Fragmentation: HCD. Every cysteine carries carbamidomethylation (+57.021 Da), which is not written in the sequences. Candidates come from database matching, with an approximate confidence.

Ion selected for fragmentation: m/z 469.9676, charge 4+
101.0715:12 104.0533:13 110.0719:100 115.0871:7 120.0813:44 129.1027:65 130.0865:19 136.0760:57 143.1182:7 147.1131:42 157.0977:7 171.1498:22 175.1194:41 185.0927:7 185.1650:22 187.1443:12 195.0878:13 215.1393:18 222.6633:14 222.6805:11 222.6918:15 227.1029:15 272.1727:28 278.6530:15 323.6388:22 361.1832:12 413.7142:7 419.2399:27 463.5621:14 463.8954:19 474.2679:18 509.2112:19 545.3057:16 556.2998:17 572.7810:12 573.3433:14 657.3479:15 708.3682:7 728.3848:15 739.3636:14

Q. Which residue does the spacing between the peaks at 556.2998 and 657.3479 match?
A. The difference is 101.0481, which corresponds to threonine (T), residue mass 101.0477.

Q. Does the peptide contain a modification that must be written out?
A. No, nothing to report.

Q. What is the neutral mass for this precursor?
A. Neutral mass = 4 × (m/z − 1.00728) = 1875.841 Da.

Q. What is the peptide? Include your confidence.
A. HGQADHSPSMTATHFPR (near certain, 99%)

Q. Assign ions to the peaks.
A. 175.1194 -> y1, 272.1727 -> y2, 419.2399 -> y3, 556.2998 -> y4, 278.6530 -> y4²⁺, 657.3479 -> y5, 728.3848 -> y6, 572.7810 -> y10²⁺, 195.0878 -> b2, 509.2112 -> b5, 323.6388 -> b6²⁺, 157.0977 -> internal-SP-CO, 185.0927 -> internal-SP, 101.0715 -> imm. Q, 104.0533 -> imm. M, 110.0719 -> imm. H, 120.0813 -> imm. F

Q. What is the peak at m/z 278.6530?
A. The ion y4²⁺ gives the peak at m/z 278.6530; it corresponds to the last 4 residues (HFPR), charge 2+.